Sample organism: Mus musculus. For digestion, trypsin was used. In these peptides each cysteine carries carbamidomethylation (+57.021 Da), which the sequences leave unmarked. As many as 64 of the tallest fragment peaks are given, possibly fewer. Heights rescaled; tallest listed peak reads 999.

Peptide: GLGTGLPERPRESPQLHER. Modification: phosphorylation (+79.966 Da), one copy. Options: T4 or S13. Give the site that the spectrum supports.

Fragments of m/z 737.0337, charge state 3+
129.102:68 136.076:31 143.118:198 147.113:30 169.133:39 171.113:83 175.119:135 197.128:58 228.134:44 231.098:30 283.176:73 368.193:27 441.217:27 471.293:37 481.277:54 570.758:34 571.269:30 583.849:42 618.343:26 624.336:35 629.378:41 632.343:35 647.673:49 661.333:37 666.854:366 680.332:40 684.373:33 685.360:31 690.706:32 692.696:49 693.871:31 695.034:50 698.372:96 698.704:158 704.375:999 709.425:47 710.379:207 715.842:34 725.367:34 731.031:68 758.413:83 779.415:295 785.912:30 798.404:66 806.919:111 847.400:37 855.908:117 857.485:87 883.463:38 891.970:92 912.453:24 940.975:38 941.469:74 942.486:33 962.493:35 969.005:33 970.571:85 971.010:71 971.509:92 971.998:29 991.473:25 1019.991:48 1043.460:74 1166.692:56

Fits S13, not T4: b12²⁺ at 632.343, y13²⁺ at 855.908 and y14²⁺ at 912.453. site: S13 | peptide: GLGTGLPERPRES(ph)PQLHER.

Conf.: firm
Fragment annotation:
143.118 a2
171.113 b2
175.119 y1
228.134 b3
368.193 b5-H2O
441.217 y3
481.277 b6-H2O
632.343 b12²⁺
666.854 b13-H3PO4²⁺
680.332 y17³⁺
693.871 y11-H3PO4²⁺
704.375 precursor-H3PO4³⁺
715.842 b13²⁺
731.031 precursor-H2O³⁺
779.415 y6
806.919 y13-H3PO4²⁺
847.400 y13-NH3²⁺
855.908 y13²⁺
891.970 y15-H3PO4²⁺
912.453 y14²⁺
942.486 y16-H3PO4²⁺
969.005 b18-H3PO4²⁺
971.010 y17-H3PO4²⁺
971.509 y17-H3PO4²⁺ M+1
991.473 y16²⁺
1019.991 y17²⁺